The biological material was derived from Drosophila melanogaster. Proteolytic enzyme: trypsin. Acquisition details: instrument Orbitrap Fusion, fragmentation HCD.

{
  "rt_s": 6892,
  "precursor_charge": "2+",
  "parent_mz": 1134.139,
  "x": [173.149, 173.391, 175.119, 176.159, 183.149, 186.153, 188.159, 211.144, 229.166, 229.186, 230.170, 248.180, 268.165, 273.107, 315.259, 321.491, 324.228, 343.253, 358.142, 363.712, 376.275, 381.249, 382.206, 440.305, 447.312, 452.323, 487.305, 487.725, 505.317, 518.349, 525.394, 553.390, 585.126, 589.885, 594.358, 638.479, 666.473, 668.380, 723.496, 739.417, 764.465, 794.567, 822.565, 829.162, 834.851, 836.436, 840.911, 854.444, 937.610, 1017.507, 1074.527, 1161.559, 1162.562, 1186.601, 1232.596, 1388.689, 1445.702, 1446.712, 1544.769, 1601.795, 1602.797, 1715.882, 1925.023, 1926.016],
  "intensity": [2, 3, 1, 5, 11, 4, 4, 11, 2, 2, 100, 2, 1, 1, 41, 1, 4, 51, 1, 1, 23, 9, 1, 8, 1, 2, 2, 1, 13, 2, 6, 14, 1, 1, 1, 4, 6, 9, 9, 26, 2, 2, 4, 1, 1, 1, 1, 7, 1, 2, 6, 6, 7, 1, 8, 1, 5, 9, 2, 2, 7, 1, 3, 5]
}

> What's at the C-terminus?
Lysine, written K.

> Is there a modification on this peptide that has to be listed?
Yes, the peptide is modified: a TMT 6/10/11-plex tag on the N-terminus and a TMT 6/10/11-plex tag on K18.

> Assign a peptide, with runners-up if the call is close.
[TMT6plex]-IPIIGVGGVASGYDAYEK[TMT6plex], probability 0.99

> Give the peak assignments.
376.275: y1 | 505.317: y2 | 668.380: y3 | 739.417: y4 | 854.444: y5 | 1017.507: y6 | 1074.527: y7 | 1161.559: y8 | 1232.596: y9 | 1388.689: y11 | 1445.702: y12 | 1544.769: y13 | 1601.795: y14 | 1925.023: y17 | 343.253: b1 | 440.305: b2 | 553.390: b3 | 666.473: b4 | 723.496: b5 | 822.565: b6 | 487.305: y2-H2O | 836.436: y5-H2O | 315.259: a1 | 525.394: a3 | 638.479: a4 | 794.567: a6 | 183.149: int PI-CO | 211.144: int PI | 324.228: int PII | 381.249: int PIIG | 230.170: intact tag | 1162.562: y8 M+1 | 1446.712: y12 M+1 | 1926.016: y17 M+1

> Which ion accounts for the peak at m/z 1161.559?
Peak at m/z 1161.559, assigned y8: the last 8 residues (SGYDAYEK), charge 1+.

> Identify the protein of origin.
Dihydroorotate dehydrogenase (quinone), mitochondrial (Dhod, P32748), residues 333 to 350.

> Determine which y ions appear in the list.
y1, y2, y3, y4, y5, y6, y7, y8, y9, y11, y12, y13, y14 and y17.

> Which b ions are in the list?
b1, b2, b3, b4, b5 and b6.